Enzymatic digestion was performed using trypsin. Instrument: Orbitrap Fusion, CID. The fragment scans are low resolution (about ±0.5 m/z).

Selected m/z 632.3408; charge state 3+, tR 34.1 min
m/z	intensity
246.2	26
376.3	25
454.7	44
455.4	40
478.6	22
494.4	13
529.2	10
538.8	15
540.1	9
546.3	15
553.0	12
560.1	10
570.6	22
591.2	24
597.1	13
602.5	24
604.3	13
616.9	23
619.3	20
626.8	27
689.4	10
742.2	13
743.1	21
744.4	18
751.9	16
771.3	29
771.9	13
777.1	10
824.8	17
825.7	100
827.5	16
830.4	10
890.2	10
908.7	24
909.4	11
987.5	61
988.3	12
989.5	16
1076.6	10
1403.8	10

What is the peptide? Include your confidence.
#1 [TMT6plex]-TFPPVHPLDVMADAR, 0.99

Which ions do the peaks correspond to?
  246.2 y2 +AR
  987.5 y9
  908.7 b6
  454.7 b6++
  560.1 b8++ +PL
  825.7 b13++
  546.3 y5-NH3
  494.4 y9++ or b7-H2O++
  988.3 y9 13C